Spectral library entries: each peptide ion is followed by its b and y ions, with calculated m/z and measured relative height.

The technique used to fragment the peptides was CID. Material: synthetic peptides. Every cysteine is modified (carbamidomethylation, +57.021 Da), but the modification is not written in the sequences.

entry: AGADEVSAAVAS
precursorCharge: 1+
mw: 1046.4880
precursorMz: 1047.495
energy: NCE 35
mz: [543.241, 630.273, 701.310, 772.347, 871.416, 942.453]
intensity: [3, 3, 12, 31, 100, 100]
assignment: ["b6", "b7", "b8", "b9", "b10", "b11"]

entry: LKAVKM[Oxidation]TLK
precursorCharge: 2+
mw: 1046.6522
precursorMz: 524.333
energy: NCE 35
mz: [242.186, 313.223, 361.245, 394.739, 403.744, 412.292, 451.281, 467.791, 508.280, 540.387, 636.375, 735.443, 788.470, 806.480, 901.554]
intensity: [26, 9, 2, 2, 12, 7, 7, 28, 12, 3, 21, 22, 9, 100, 17]
assignment: ["b2", "b3", "y3", "b7^2", "y7^2", "b4", "b8^2", "y8^2", "y4", "b5", "y5", "y6", "b7", "y7", "b8"]

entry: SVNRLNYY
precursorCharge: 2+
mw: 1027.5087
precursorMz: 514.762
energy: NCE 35
mz: [182.081, 187.108, 229.130, 345.145, 364.690, 421.711, 424.225, 457.252, 459.187, 570.336, 572.271, 684.379, 728.373, 842.416, 847.442]
intensity: [39, 10, 4, 65, 4, 2, 45, 16, 16, 24, 8, 69, 4, 39, 100]
assignment: ["y1", "b2", "b4^2", "y2", "y5^2", "y6^2", "b7^2", "b4", "y3", "b5", "y4", "b6", "y5", "y6", "b7"]

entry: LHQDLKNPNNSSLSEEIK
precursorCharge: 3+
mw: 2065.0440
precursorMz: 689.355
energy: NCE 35
mz: [251.150, 260.197, 303.161, 368.211, 379.209, 389.239, 425.233, 446.735, 473.759, 494.236, 503.756, 518.282, 530.780, 587.802, 605.314, 607.320, 609.304, 631.318, 666.326, 674.834, 718.398, 730.373, 731.376, 735.415, 774.892, 786.915, 805.430, 839.413, 844.429, 849.458, 892.462, 903.935, 908.458, 946.510, 960.477, 976.987, 1006.505, 1060.553, 1120.548, 1217.601]
intensity: [20, 6, 1, 2, 7, 2, 15, 1, 4, 13, 1, 3, 4, 16, 11, 43, 100, 19, 9, 8, 10, 13, 22, 4, 1, 6, 19, 6, 7, 60, 20, 19, 22, 7, 18, 4, 10, 1, 2, 20]
assignment: ["b2", "y2", "y5^2", "b6^2", "b3", "y3", "b7^2", "y8^2", "b8^2", "b4", "y9^2", "y4", "b9^2", "b10^2", "y5", "b5", "y11^2", "b11^2", "y12^2", "b12^2", "y6", "y13^2", "b13^2", "b6", "b14^2", "y14^2", "y7", "b15^2", "y15^2", "b7", "y8", "b16^2", "y16^2", "b8", "b17^2", "y17^2", "y9", "b9", "y10", "y11"]

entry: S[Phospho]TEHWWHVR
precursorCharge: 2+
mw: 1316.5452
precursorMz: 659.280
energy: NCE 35
mz: [268.081, 269.053, 274.187, 299.166, 398.096, 411.246, 454.160, 460.736, 522.690, 525.257, 535.155, 572.224, 575.781, 597.326, 721.234, 783.405, 907.313, 920.464, 1044.372, 1143.441]
intensity: [1, 3, 8, 2, 12, 31, 4, 100, 3, 18, 17, 6, 54, 51, 12, 43, 9, 21, 6, 6]
assignment: ["b4^2", "b2", "y2", "y4^2", "b3", "y3", "b6^2", "y6^2", "b7^2", "y7^2", "b4", "b8^2", "y8^2", "y4", "b5", "y5", "b6", "y6", "b7", "b8"]

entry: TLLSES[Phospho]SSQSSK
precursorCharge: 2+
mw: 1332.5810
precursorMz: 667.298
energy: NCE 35
mz: [215.139, 234.145, 312.153, 321.177, 328.223, 395.653, 415.255, 449.235, 460.174, 503.690, 536.267, 544.298, 560.232, 616.774, 623.299, 711.296, 790.298, 885.360, 919.340, 1006.372, 1013.419, 1100.451, 1119.457, 1187.483]
intensity: [23, 3, 3, 19, 15, 4, 4, 8, 11, 9, 16, 4, 100, 6, 21, 4, 21, 2, 6, 49, 4, 4, 36, 5]
assignment: ["b2", "y2", "y6^2", "y3", "b3", "y7^2", "b4", "y4", "y8^2", "y9^2", "y5", "b5", "y10^2", "y11^2", "y6", "b6", "y7", "b8", "y8", "y9", "b9", "b10", "y10", "b11"]

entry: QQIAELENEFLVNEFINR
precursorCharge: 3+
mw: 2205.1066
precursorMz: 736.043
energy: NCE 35
mz: [289.162, 339.682, 370.208, 396.704, 402.246, 441.246, 446.238, 502.780, 549.314, 570.288, 576.314, 640.835, 678.357, 683.372, 697.857, 762.378, 792.400, 812.415, 818.920, 883.441, 891.468, 918.960, 926.458, 975.502, 1004.552, 1039.531, 1055.500, 1151.621, 1202.569, 1280.663, 1315.653, 1414.721]
intensity: [36, 3, 5, 4, 44, 10, 16, 12, 68, 14, 16, 15, 63, 32, 19, 32, 100, 25, 18, 19, 74, 11, 14, 15, 33, 8, 36, 11, 32, 3, 21, 15]
assignment: ["y2", "y5^2", "b3", "y6^2", "y3", "b4", "y7^2", "y8^2", "y4", "b5", "y9^2", "y10^2", "y5", "b6", "y11^2", "y12^2", "y6", "b7", "y13^2", "y14^2", "y7", "y15^2", "b8", "y16^2", "y8", "y17^2", "b9", "y9", "b10", "y10", "b11", "b12"]

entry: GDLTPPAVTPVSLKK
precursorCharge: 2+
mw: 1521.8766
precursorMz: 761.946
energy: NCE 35
mz: [286.140, 387.187, 388.292, 475.324, 484.240, 520.329, 568.856, 619.379, 652.330, 671.445, 675.921, 688.893, 733.435, 751.398, 772.493, 852.446, 871.561, 942.598, 949.499, 1039.651, 1136.704, 1248.683, 1376.778]
intensity: [1, 10, 2, 1, 4, 10, 100, 14, 2, 5, 12, 2, 1, 2, 5, 2, 3, 1, 4, 9, 37, 2, 2]
assignment: ["b3", "b4", "y3", "y4", "b5", "y10^2", "y11^2", "y12^2", "b7", "y6", "y13^2", "b14^2", "y14^2", "b8", "y7", "b9", "y8", "y9", "b10", "y10", "y11", "b13", "b14"]

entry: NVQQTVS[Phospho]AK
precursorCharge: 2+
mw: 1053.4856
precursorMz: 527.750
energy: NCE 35
mz: [214.119, 218.150, 342.177, 357.165, 385.148, 421.194, 470.236, 484.217, 571.283, 585.264, 670.352, 713.323, 841.382, 908.387]
intensity: [64, 5, 34, 3, 77, 41, 100, 31, 15, 37, 28, 25, 69, 8]
assignment: ["b2", "y2", "b3", "y6^2", "y3", "y7^2", "b4", "y4", "b5", "y5", "b6", "y6", "y7", "b8"]

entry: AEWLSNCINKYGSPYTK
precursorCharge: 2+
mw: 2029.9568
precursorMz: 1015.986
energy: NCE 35
mz: [387.166, 411.224, 472.248, 500.250, 508.277, 587.282, 595.309, 608.793, 652.330, 665.827, 701.325, 718.835, 722.848, 762.351, 766.364, 810.877, 815.393, 822.906, 861.356, 892.409, 915.946, 942.933, 943.488, 974.440, 980.467, 1057.531, 1088.483, 1170.615, 1216.578, 1330.646, 1379.641, 1436.663, 1444.689, 1523.695, 1531.721, 1644.805, 1783.811, 1884.859]
intensity: [17, 6, 5, 10, 57, 4, 12, 1, 40, 2, 4, 2, 7, 2, 35, 4, 58, 39, 11, 3, 100, 3, 26, 8, 8, 45, 5, 23, 8, 25, 30, 10, 22, 38, 39, 5, 4, 2]
assignment: ["b3", "y3", "y8^2", "b4", "y4", "b5", "y5", "b10^2", "y6", "y11^2", "b6", "b12^2", "y12^2", "b13^2", "y13^2", "b14^2", "y7", "y14^2", "b7", "b15^2", "y15^2", "b16^2", "y8", "b8", "y16^2", "y9", "b9", "y10", "b10", "y11", "b11", "b12", "y12", "b13", "y13", "y14", "b15", "b16"]

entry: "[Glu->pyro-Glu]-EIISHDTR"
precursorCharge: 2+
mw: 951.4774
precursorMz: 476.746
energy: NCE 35
mz: [175.119, 225.123, 264.630, 276.167, 308.146, 338.207, 364.688, 391.194, 425.239, 528.253, 562.298, 615.284, 677.325, 728.369, 778.373]
intensity: [3, 2, 10, 100, 24, 3, 15, 15, 4, 15, 5, 28, 95, 2, 2]
assignment: ["y1", "b2", "y4^2", "y2", "y5^2", "b3", "y6^2", "y3", "b4", "y4", "b5", "y5", "b6", "y6", "b7"]

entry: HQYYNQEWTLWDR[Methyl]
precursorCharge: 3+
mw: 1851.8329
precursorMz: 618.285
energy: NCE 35
mz: [189.135, 215.098, 302.166, 304.162, 352.690, 353.651, 417.680, 429.188, 445.730, 482.201, 490.241, 510.251, 574.280, 575.241, 592.251, 603.325, 625.765, 631.302, 682.307, 704.373, 706.294, 712.833, 775.347, 832.860, 834.353, 890.452, 963.396, 1019.495, 1149.475, 1250.522]
intensity: [3, 3, 5, 12, 4, 5, 10, 6, 39, 55, 100, 15, 18, 63, 15, 49, 6, 1, 75, 44, 10, 3, 27, 3, 14, 33, 21, 5, 3, 3]
assignment: ["y1", "b3^2", "y4^2", "y2", "y5^2", "b5^2", "b6^2", "b3", "y6^2", "b7^2", "y3", "y7^2", "y8^2", "b8^2", "b4", "y4", "b9^2", "y9^2", "b10^2", "y5", "b5", "y10^2", "b11^2", "b12^2", "b6", "y6", "b7", "y7", "b8", "b9"]